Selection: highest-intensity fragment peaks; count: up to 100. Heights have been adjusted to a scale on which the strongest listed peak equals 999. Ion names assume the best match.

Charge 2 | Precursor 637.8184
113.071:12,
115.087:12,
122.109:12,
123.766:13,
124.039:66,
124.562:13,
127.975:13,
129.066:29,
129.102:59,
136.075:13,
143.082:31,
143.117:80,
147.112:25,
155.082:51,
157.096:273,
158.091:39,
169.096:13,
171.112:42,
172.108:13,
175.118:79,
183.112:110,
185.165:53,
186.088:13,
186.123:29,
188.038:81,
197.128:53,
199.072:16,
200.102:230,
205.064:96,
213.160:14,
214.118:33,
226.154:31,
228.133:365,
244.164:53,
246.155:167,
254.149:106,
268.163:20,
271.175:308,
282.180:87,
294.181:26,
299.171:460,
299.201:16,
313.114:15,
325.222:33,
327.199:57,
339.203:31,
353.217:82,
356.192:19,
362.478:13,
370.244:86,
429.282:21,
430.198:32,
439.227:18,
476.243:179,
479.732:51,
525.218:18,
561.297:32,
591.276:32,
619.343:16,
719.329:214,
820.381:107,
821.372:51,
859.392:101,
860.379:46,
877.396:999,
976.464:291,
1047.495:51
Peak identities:
175.118	y1+ +R
246.155	y2+ +A
476.243	y4+ +TE
591.276	y5+ +D
719.329	y7+ +GA
820.381	y8+ +T
877.396	y9+ +G
976.464	y10+ +V
1047.495	y11+ +A
157.096	b2+ +VG
228.133	b3+ +A
299.171	b4+ +A
158.091	y1-NH3+
859.392	y9-H2O+
860.379	y9-NH3+
430.198	y9-H2O++
479.732	y10-H2O++
129.102	a2+
271.175	a4+
115.087	int AA-CO
129.066	int GA
143.082	int AA
143.117	int AV-CO
171.112	int AV
200.102	int GAA
Suggested sequence: VGAAVGTGADTEAR, probability 99%
PTMs: none; Formula: C51H87N17O21; Calculated monoisotopic mass: 1273.6262 Da; Mass error: -3.1 ppm; Bonds covered: 10 of 13; Precursor neutral mass: 1273.622 Da

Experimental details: The digesting enzyme was trypsin. Note that the instrument was Q Exactive. Peaks come from MaxQuant's processed lists, in which most multiply charged fragments are given as 1+.